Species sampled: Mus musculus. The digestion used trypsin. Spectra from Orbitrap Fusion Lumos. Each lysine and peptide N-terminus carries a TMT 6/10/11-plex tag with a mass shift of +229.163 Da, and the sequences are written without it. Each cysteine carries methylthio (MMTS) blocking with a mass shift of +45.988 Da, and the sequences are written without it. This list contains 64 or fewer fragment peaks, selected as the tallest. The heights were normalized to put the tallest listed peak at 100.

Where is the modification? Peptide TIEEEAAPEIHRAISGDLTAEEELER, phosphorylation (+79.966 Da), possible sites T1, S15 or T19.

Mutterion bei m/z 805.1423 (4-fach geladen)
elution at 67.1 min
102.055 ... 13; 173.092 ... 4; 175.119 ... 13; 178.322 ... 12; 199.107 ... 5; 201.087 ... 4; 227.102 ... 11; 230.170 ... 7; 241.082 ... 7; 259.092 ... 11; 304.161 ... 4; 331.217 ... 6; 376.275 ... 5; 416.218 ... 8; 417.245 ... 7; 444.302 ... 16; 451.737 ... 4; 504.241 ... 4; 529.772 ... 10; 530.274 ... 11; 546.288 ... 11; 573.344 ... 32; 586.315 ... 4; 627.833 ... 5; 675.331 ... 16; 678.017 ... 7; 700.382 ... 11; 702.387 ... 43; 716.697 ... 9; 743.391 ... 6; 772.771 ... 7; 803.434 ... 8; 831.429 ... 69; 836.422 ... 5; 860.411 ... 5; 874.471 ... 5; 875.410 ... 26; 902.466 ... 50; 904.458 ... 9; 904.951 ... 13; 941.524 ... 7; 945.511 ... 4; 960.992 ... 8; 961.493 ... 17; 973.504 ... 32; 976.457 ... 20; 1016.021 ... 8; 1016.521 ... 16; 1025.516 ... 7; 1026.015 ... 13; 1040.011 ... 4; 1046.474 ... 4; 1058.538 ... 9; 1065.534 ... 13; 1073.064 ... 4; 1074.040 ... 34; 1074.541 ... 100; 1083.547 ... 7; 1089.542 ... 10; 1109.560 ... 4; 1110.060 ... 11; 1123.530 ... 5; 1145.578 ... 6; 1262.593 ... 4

It sits on S15: TIEEEAAPEIHRAIS[Phospho]GDLTAEEELER. Judged by y8 at 976.457 and y9 at 1089.542, the fit is to S15 and not to T19. b4 at 702.387, b5 at 831.429 and b6 at 902.466: consistent with S15, not with T1.

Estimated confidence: 99%
Fragment ions: {"102.055": "E immonium", "173.092": "internal TA", "175.119": "y1", "199.107": "internal PE-CO", "201.087": "internal EA", "227.102": "internal PE", "230.170": "intact tag", "241.082": "internal EE-H2O", "259.092": "internal EE", "304.161": "y2", "331.217": "b1", "417.245": "y3", "444.302": "b2", "546.288": "y4", "573.344": "b3", "675.331": "y5", "702.387": "b4", "803.434": "a5", "831.429": "b5", "874.471": "a6", "875.410": "y7", "902.466": "b6", "904.458": "y16-H3PO4 2+", "945.511": "a7", "960.992": "y17-H3PO4 2+", "961.493": "y17-H3PO4 2+ M+1", "973.504": "b7", "976.457": "y8", "1016.021": "b17-H3PO4 2+", "1016.521": "b17-H3PO4 2+ M+1", "1025.516": "y18-H3PO4 2+", "1026.015": "y18-H3PO4 2+ M+1", "1074.040": "y19-H3PO4 2+", "1089.542": "y9", "1109.560": "y20-H3PO4 2+"}
Probably co-isolated: NDLQLQVQAEADGLADAEER [z=3] - y4 504.241, b4 700.382, y8 860.411, b6 941.524, y10 1046.474